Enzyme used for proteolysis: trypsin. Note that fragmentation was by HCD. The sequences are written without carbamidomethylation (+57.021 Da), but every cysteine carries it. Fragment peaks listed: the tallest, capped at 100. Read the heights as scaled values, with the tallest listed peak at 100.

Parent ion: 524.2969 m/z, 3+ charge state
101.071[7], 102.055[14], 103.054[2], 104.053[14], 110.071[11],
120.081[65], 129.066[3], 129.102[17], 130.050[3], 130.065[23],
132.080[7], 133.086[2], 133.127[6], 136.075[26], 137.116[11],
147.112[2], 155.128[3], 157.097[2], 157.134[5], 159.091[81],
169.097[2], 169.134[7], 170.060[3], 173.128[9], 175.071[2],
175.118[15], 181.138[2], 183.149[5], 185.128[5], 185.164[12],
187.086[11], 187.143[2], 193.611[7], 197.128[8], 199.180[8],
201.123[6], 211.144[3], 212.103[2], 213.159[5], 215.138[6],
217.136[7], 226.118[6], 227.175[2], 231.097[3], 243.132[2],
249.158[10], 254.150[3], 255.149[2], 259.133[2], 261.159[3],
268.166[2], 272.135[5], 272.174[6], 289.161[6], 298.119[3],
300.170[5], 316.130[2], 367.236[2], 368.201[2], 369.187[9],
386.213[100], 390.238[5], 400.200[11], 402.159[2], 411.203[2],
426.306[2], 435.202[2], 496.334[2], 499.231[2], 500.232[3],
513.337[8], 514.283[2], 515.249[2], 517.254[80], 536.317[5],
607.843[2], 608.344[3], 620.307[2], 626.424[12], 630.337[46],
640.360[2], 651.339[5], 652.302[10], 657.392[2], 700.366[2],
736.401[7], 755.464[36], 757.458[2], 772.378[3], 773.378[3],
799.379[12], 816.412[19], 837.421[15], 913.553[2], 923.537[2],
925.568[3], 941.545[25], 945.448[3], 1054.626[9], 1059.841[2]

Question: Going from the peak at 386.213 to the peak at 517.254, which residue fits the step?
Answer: A difference of 131.041 is observed; it matches methionine (M), residue mass 131.040.

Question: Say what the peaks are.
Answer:
102.055,Imm-E
104.053,Imm-M
157.134,int. LA-CO
159.091,Imm-W
169.134,b_3-H2O++
173.128,int. SL-CO
175.118,y_1
185.128,int. LA
193.611,y_3++
199.180,int. LL-CO
201.123,int. SL
212.103,int. PN
215.138,int. LE-CO
227.175,int. LL
243.132,int. LE
259.133,y_4++
272.135,y_2-NH3
272.174,int. WL-CO
289.161,y_2
298.119,int. EW-H2O
300.170,int. WL
316.130,int. EW
368.201,y_3-H2O
369.187,y_3-NH3
386.213,y_3
400.200,y_6-NH3++
426.306,b_4
500.232,y_4-NH3
513.337,b_5
517.254,y_4
626.424,b_6
630.337,y_5
755.464,b_7
816.412,y_6
913.553,a_8
923.537,b_8-H2O
941.545,b_8
1054.626,b_9

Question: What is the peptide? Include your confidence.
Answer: KLLASLEWLMPNR (firm, 99%)

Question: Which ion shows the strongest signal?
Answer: What appears at m/z 386.213 is y_3, namely the last 3 residues (PNR), charge 1+.

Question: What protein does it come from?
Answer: F-box/LRR-repeat protein 6 (FBXL6, Q8N531), residues 180 to 192.